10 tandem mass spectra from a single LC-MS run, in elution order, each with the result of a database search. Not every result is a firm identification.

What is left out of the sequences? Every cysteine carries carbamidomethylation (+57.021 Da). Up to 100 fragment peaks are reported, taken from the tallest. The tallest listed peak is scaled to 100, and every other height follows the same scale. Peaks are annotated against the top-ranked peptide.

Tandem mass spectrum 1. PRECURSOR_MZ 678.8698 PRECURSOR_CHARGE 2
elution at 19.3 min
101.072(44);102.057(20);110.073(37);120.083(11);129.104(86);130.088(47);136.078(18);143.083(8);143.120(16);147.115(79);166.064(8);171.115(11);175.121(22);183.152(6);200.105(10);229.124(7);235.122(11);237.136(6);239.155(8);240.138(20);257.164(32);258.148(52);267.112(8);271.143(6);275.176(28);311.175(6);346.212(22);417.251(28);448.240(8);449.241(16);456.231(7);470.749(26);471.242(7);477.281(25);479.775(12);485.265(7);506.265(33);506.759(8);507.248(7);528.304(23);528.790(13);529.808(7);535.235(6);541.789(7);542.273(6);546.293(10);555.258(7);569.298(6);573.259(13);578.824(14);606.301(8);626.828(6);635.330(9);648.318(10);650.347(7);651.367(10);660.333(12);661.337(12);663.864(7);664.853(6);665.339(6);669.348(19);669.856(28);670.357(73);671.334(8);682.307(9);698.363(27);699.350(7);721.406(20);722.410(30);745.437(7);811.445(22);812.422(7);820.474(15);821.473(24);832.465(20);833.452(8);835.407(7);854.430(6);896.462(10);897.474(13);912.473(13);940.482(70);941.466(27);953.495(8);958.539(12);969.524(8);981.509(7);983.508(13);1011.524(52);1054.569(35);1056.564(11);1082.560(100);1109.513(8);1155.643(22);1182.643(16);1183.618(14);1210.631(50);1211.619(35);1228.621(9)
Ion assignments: y1 +K at 147.12, y2 +Q at 275.18, y3 +A at 346.21, y4 +A at 417.25, y5 +E at 546.29, b4 at 456.23, b5 +L at 569.30, b6 +E at 698.36, b7 +L at 811.45, b8 +E at 940.48, b8^2+ at 470.75, b9 +A at 1011.52, b9^2+ at 506.27, b10 +A at 1082.56, b10^2+ at 541.79, b11 +Q at 1210.63, y1-18 at 129.10, y1-17 at 130.09, y2-18 at 257.16, y2-17 at 258.15, y11-17^2+ at 626.83, a10 at 1054.57, parent-18^2+ at 669.86, parent-17^2+ at 670.36, internal-AAQ at 271.14, internal-LELE at 485.27, imm Q at 101.07, imm E at 102.06
Best hit: SPDRLELEAAQK (near certain, 99%)
Monoisotopic mass: 1355.7045 Da
Backbone bonds with an ion: 8 of 11

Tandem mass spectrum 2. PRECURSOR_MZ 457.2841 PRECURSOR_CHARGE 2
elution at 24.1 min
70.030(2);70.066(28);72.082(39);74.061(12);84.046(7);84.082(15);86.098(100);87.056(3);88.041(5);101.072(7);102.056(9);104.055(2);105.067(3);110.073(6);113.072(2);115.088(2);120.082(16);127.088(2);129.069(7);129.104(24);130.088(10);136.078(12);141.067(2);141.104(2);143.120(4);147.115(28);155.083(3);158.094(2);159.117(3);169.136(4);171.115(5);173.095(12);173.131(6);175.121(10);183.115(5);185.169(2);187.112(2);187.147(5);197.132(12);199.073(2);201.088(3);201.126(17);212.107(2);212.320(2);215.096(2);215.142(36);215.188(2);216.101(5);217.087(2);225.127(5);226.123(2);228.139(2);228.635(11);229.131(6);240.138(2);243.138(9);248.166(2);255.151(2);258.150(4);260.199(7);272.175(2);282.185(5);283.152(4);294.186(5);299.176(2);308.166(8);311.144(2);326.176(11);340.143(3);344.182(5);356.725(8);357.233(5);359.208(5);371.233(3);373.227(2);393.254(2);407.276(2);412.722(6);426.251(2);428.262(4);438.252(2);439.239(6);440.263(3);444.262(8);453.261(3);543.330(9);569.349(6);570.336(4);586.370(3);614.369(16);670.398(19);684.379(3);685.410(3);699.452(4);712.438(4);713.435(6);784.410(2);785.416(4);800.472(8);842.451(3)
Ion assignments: y1 +R at 175.12, y2 +P at 272.18, y3 +T at 373.23, y4 +A at 444.26, y5 +V at 543.33, y6 +A at 614.37, y7 +V at 713.44, y8 +S at 800.47, b2 +IS at 201.13, b4 +VA at 371.23, y1-17 at 158.09, y2-17 at 255.15, y4-18 at 426.25, y6-17^2+ at 299.18, b2-18 at 183.12, b3-18 at 282.19, a2 at 173.13, internal-SVA-18 at 240.14, internal-SVA at 258.15, imm P at 70.07, imm V at 72.08, imm T at 74.06, imm L/I at 86.10
Best hit: ISVAVATPR (near certain, 99%)
Monoisotopic mass: 912.5393 Da
Backbone bonds with an ion: 8 of 8

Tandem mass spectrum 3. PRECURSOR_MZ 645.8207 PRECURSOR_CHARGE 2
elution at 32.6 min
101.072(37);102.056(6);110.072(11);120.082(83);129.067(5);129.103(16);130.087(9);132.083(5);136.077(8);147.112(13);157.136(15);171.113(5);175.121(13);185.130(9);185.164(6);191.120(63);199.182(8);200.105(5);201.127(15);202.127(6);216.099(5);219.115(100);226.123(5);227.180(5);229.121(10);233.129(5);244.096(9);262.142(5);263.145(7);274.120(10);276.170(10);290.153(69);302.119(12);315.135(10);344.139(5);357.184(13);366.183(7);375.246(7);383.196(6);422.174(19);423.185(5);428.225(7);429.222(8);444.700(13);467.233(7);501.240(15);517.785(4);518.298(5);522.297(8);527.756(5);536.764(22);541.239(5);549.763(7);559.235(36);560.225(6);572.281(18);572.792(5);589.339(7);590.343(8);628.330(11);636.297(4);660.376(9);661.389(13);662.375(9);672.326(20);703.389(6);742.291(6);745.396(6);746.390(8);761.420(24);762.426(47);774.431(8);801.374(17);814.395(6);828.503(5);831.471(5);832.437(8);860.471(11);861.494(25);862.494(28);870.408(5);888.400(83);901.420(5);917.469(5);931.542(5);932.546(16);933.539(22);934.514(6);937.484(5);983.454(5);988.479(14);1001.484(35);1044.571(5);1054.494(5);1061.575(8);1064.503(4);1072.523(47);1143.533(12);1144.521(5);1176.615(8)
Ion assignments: y1 +K at 147.11, y2 +D at 262.14, y3 +C at 422.17, y4 +H at 559.24, y5 +L at 672.33, y6 +E at 801.37, y7 +S at 888.40, y7^2+ at 444.70, y8 +L at 1001.48, y8^2+ at 501.24, y9 +A at 1072.52, y9^2+ at 536.76, y10^2+ +A at 572.28, b2 +FA at 219.12, b3 +A at 290.15, b10 at 1144.52, y1-18 at 129.10, y1-17 at 130.09, y8-18 at 983.45, y9-18 at 1054.49, y9-18^2+ at 527.76, a2 at 191.12, internal-AL-28 at 157.14, internal-AL at 185.13, internal-LS at 201.13, internal-SELH at 467.23, imm E at 102.06, imm H at 110.07, imm F at 120.08
Best hit: FAALSELHCDK (near certain, 99%)
Monoisotopic mass: 1289.6074 Da
Backbone bonds with an ion: 10 of 10

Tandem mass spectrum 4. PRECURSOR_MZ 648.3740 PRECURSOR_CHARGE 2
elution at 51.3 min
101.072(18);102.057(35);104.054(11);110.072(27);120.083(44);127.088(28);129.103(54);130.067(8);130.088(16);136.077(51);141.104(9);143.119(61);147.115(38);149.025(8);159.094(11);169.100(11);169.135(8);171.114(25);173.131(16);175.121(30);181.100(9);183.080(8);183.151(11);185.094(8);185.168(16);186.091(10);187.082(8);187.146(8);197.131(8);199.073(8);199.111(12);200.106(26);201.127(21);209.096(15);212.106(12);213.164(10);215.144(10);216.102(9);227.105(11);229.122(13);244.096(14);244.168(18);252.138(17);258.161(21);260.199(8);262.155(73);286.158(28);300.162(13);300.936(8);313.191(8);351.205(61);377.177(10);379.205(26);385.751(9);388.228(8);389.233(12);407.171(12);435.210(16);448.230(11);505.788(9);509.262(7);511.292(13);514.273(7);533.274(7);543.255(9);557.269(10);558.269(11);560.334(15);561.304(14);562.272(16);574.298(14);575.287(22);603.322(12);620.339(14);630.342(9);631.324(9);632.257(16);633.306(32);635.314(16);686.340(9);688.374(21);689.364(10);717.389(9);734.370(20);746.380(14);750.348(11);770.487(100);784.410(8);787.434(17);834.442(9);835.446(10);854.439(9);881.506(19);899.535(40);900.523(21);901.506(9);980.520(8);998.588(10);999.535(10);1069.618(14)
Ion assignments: y1 +K at 147.12, y2 +L at 260.20, y5 +TQA at 560.33, y7 +PL at 770.49, y7^2+ at 385.75, y8 +E at 899.54, y9 +V at 998.59, y10 +A at 1069.62, b2 +EP at 227.11, y1-18 at 129.10, y1-17 at 130.09, y8-18 at 881.51, b2-18 at 209.10, b4-18 at 379.21, a1 at 102.06, a2 at 199.11, imm Q at 101.07
Best hit: EPAVEPLTQALK (near certain, 99%)
Monoisotopic mass: 1294.7133 Da
Backbone bonds with an ion: 7 of 11

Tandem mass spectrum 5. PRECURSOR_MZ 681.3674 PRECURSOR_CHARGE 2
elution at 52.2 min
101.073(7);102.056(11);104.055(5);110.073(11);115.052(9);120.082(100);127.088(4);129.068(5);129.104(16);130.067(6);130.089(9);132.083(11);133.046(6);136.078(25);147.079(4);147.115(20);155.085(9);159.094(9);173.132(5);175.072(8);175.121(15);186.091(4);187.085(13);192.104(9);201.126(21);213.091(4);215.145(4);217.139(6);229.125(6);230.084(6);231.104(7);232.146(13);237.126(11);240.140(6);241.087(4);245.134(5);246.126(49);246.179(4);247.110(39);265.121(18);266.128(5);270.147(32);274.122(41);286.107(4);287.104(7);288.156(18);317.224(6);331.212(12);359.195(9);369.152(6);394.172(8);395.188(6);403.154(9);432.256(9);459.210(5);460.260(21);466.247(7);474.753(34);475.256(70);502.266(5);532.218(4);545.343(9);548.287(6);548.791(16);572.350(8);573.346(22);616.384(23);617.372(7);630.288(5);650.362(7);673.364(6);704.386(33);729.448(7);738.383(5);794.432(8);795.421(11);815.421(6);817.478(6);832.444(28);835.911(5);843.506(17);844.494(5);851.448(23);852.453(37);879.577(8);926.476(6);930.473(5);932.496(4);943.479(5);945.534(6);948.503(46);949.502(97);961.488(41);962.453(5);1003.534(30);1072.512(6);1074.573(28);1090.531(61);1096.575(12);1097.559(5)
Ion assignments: y1 +K at 147.12, y2 +V at 246.18, y3 +A at 317.22, y4 +D at 432.26, y5 +L at 545.34, y7 +IA at 729.45, y8 +N at 843.51, y9 +C at 1003.53, y9^2+ at 502.27, y10 +A at 1074.57, b2 +SS at 175.07, b3 +L at 288.16, b4 +A at 359.20, b9 at 930.47, y1-18 at 129.10, y1-17 at 130.09, b3-18 at 270.15, a2 at 147.08
Best hit: SSLACNIALDAVK (very likely, 90%)
Monoisotopic mass: 1360.7021 Da
Backbone bonds with an ion: 10 of 12

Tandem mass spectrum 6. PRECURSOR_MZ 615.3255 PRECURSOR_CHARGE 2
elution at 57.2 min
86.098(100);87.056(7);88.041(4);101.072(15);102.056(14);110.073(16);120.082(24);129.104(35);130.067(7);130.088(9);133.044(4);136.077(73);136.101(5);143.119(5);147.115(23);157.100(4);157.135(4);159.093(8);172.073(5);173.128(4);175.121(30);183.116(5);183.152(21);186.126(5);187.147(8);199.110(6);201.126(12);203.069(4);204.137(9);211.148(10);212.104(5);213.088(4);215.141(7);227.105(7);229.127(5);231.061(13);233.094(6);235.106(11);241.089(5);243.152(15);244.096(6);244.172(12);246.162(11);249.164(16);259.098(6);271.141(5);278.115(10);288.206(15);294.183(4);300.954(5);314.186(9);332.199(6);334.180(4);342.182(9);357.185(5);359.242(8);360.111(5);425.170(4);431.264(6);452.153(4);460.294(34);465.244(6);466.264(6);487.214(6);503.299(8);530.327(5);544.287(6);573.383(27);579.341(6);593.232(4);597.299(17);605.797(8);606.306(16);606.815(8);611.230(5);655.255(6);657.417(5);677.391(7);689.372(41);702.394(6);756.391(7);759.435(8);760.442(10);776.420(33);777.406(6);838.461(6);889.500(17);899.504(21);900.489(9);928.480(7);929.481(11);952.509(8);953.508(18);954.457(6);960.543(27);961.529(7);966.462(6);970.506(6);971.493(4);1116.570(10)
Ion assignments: y1 +K at 147.12, y3 +GQ at 332.20, y4 +V at 431.26, y5 +V at 530.33, y6 +F at 677.39, y8 +FQ at 952.51, b2 +YN at 278.12, y1-18 at 129.10, y1-17 at 130.09, y3-18 at 314.19, parent-18^2+ at 606.31, parent-17^2+ at 606.82, imm N at 87.06, imm Q at 101.07, imm F at 120.08, imm Y at 136.08
Best hit: YNFQFVVGQK (likely, 65%); alternatively other (long shot, 35%)

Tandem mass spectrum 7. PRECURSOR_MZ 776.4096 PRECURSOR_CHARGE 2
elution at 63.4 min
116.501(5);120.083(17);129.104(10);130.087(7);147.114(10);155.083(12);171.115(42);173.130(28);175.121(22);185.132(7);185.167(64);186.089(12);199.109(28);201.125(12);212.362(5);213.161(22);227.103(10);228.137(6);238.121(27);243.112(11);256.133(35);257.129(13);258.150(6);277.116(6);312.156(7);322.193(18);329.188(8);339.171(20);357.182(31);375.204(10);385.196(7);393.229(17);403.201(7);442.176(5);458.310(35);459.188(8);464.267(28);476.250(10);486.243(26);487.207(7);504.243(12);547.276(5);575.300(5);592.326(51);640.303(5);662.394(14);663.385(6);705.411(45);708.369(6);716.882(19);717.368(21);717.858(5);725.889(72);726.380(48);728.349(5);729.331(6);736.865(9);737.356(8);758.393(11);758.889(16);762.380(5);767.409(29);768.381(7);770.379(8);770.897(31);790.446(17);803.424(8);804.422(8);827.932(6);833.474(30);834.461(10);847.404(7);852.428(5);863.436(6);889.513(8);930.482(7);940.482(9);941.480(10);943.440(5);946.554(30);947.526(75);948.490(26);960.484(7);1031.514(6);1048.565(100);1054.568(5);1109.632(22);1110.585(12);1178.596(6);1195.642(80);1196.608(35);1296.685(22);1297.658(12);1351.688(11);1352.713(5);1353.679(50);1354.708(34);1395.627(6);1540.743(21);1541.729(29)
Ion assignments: y1 +R at 175.12, y2 +F at 322.19, y3 +A at 393.23, y4 +A at 464.27, y5 +Q at 592.33, y6 +I at 705.41, y7 +Q at 833.47, y8 +N at 947.53, y9 +T at 1048.57, y10 +F at 1195.64, y11 +T at 1296.69, y13^2+ +PG at 725.89, b2 +TP at 199.11, b3 +G at 256.13, b4 +T at 357.18, b5 +F at 504.24, b8 +TNQ at 847.40, b9 +I at 960.48, y5-17 at 575.30, y8-17 at 930.48, y10-17 at 1178.60, y13-18^2+ at 716.88, y13-17^2+ at 717.37, b3-18 at 238.12, b4-18 at 339.17, b5-18 at 486.24, a2 at 171.12, a3 at 228.14, a4 at 329.19, parent-18^2+ at 767.41, internal-PG at 155.08, internal-NQ at 243.11, internal-PGTF at 403.20, imm F at 120.08
Best hit: TPGTFTNQIQAAFR (near certain, 99%)
Monoisotopic mass: 1550.7841 Da
Backbone bonds with an ion: 13 of 13

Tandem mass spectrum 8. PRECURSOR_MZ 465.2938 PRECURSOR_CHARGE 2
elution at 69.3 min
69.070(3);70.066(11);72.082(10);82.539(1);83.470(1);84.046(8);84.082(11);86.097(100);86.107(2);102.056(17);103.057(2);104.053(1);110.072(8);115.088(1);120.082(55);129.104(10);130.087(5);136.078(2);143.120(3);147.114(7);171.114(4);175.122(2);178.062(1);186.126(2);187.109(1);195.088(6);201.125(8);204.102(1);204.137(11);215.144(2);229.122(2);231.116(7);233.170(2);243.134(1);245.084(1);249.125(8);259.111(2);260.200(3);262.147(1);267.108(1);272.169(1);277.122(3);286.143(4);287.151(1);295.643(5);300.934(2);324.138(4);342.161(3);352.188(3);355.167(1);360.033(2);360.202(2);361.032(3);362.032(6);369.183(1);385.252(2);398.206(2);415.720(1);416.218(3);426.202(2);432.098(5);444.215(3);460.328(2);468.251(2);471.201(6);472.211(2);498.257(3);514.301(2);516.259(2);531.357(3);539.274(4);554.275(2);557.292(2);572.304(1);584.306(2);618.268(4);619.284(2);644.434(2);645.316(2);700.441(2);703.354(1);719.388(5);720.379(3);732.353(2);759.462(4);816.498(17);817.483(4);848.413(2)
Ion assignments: y1 +K at 147.11, y2 +L at 260.20, y5 +ASI at 531.36, y6 +L at 644.43, y7 +D at 759.46, y8 +G at 816.50, b2 +IG at 171.11, b3 +D at 286.14, b6 +LAS at 557.29, y1-18 at 129.10, y1-17 at 130.09, b6-18 at 539.27, a2 at 143.12, imm K-17 at 84.08, imm L/I at 86.10
Best hit: IGDLASILK (very likely, 85%); alternatively other (long shot, 15%)
Monoisotopic mass: 928.5593 Da
Backbone bonds with an ion: 7 of 8

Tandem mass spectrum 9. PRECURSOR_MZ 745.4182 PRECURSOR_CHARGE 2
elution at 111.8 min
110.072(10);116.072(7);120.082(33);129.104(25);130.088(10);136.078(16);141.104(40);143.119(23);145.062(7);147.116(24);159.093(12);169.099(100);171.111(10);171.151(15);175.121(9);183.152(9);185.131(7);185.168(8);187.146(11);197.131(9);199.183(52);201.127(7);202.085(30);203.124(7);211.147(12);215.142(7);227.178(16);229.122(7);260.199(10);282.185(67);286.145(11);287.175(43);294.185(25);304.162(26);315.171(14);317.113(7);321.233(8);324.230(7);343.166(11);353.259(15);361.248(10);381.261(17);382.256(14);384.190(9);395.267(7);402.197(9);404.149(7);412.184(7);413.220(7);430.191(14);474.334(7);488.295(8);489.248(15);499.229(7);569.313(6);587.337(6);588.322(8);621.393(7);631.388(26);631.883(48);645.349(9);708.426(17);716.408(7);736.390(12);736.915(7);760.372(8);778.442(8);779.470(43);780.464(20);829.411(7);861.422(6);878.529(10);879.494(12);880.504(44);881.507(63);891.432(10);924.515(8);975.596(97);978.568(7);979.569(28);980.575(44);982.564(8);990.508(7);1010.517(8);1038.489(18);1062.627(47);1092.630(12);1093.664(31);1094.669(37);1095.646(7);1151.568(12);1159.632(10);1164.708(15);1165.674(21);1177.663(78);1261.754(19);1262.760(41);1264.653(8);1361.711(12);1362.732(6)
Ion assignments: y1 +R at 175.12, y2 +E at 304.16, y5 +LLD at 645.35, y6 +D at 760.37, y7 +M at 891.43, y8 +F at 1038.49, y9 +L at 1151.57, y10 +L at 1264.65, y11 +P at 1361.71, y2-18 at 286.15, b3-18 at 321.23, parent-18^2+ at 736.39, imm F at 120.08
Best hit: KPLLFMDLLDER (very likely, 90%)
Monoisotopic mass: 1488.8010 Da
Backbone bonds with an ion: 9 of 11

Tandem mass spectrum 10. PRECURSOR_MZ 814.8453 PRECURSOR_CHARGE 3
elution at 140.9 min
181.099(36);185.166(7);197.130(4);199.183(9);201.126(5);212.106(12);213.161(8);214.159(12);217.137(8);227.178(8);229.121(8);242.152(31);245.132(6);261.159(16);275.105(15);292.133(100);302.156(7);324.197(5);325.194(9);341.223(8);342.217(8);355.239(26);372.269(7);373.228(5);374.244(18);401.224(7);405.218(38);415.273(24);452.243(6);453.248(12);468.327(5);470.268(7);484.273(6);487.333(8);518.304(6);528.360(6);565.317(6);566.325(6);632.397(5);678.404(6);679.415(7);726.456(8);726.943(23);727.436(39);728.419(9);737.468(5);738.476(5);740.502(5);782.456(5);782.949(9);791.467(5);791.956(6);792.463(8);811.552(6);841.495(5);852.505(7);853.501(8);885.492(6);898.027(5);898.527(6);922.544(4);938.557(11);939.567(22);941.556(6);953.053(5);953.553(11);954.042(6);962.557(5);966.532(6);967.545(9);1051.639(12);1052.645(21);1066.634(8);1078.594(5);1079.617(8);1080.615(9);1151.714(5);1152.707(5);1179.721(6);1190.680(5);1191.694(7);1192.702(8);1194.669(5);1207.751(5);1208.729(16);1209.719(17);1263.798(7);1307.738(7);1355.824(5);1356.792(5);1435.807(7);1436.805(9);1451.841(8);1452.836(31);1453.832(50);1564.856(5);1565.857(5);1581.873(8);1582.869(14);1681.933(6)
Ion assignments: y3 +PKK(carb) at 415.27, y4 +L at 528.36, y6 +VL at 740.50, y7 +A at 811.55, y11 at 1263.80, y11^2+ at 632.40, y13^2+ +VL at 738.48, y20^2+ at 1051.64, b2 +LL at 227.18, b4 +GG at 341.22, b9 at 853.50, b11 +GG at 967.55, b12 +V at 1066.63, b13 +L at 1179.72, a2 at 199.18, a11 at 939.57
Best hit: LLGGVTIAQGGVLPNIQAVLLPKK(carb) (toss-up, 40%); alternatively other (toss-up, 60%)

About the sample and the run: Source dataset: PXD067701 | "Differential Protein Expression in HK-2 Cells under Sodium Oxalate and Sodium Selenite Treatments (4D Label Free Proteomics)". Origin (species): Homo sapiens. The sample: strain: HK-2; material: cells; treatment: sodium oxalate. Protein digestion was performed with trypsin. Note that the data were acquired on Q Exactive with HCD fragmentation.